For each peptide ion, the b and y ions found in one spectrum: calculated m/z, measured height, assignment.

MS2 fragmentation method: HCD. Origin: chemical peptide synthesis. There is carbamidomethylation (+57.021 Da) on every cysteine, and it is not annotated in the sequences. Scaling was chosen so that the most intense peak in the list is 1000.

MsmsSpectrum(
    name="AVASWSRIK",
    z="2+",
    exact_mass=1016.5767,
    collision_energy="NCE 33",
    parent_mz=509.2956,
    productMz=[147.113,171.113,242.150,260.197,329.182,345.208,388.724,416.298,424.243,473.777,503.330,689.409,758.394,776.441,847.478,871.478,946.547],
    ab=[44,509,100,17,28,60,152,34,261,82,236,288,52,492,1000,11,17],
    annotation=["y_1","b_2","b_3","y_2","b_4","y_5^2+","y_6^2+","y_3","y_7^2+","y_8^2+","y_4","y_5","b_7","y_6","y_7","b_8","y_8"]
)

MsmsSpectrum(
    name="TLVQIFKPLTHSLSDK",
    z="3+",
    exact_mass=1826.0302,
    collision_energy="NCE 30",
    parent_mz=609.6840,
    productMz=[147.113,215.139,262.140,314.207,343.677,349.172,442.266,462.256,499.269,549.288,555.350,563.317,636.851,686.347,693.393,757.422,787.394,806.956,840.970,863.499,997.531,1125.626,1272.695,1385.779],
    ab=[162,1000,32,153,59,64,435,27,235,125,34,154,257,83,413,575,61,813,46,79,581,71,77,33],
    annotation=["y_1","b_2","y_2","b_3","y_6^2+","y_3","b_4","y_4","y_9^2+","y_5","b_5","y_10^2+","y_11^2+","y_6","y_12^2+","y_13^2+","y_7","y_14^2+","b_15^2+","y_15^2+","y_9","y_10","y_11","y_12"]
)

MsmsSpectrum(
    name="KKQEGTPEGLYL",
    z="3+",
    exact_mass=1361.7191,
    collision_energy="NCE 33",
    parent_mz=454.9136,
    productMz=[129.102,132.102,257.197,295.165,336.687,385.214,385.256,449.735,478.246,514.298,534.788,571.320,594.313,616.320,672.367,898.463,955.484,1068.568],
    ab=[119,1000,30,393,11,21,17,36,294,31,200,29,22,24,132,20,192,124],
    annotation=["b_2^2+","y_1","b_2","y_2","b_6^2+","b_7^2+","b_3","b_8^2+","b_9^2+","b_4","b_10^2+","b_5","y_5","b_11^2+","b_6","b_8","b_9","b_10"]
)

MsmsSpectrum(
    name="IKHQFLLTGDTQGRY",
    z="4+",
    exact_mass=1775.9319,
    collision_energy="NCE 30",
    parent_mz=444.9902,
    productMz=[182.081,198.106,242.186,254.156,262.135,312.659,327.690,338.182,379.245,384.232,395.204,418.900,440.774,491.298,507.304,519.808,523.262,562.291,577.322,624.310,627.846,654.372,767.456,880.540,981.588,1153.636],
    ab=[144,8,49,28,32,51,44,28,28,148,1000,61,113,106,28,150,430,27,349,86,57,76,100,63,10,12],
    annotation=["y_1","y_3^2+","b_2","b_4^2+","y_4^2+","y_5^2+","b_5^2+","y_2","b_3","b_6^2+","y_3","b_11^3+","b_7^2+","b_8^2+","b_4","b_9^2+","y_4","y_10^2+","b_10^2+","y_5","b_11^2+","b_5","b_6","b_7","b_8","b_10"]
)

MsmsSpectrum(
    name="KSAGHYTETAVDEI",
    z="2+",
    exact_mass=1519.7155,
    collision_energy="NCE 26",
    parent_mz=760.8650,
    productMz=[132.102,261.145,344.193,376.171,437.706,475.240,481.252,488.230,523.749,546.277,573.283,630.796,644.315,647.325,695.318,745.363,874.405,877.415,975.453,1046.490,1145.559,1260.585,1389.628],
    ab=[61,78,15,142,13,57,124,146,542,20,454,1000,134,34,851,62,128,21,107,361,437,150,53],
    annotation=["y_1","y_2","b_4","y_3","b_8^2+","y_4","b_5","b_9^2+","b_10^2+","y_5","b_11^2+","b_12^2+","b_6","y_6","b_13^2+","b_7","b_8","y_8","b_9","b_10","b_11","b_12","b_13"]
)

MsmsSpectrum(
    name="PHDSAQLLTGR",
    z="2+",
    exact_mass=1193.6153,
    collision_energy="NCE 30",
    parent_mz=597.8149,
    productMz=[175.119,232.140,235.119,333.188,350.146,437.178,446.272,508.215,549.289,559.356,636.274,687.415,749.358,758.452,845.484,862.442,960.511,1097.570],
    ab=[28,25,549,57,82,24,60,31,1000,67,38,78,22,97,338,27,883,76],
    annotation=["y_1","y_2","b_2","y_3","b_3","b_4","y_4","b_5","y_10^2+","y_5","b_6","y_6","b_7","y_7","y_8","b_8","y_9","y_10"]
)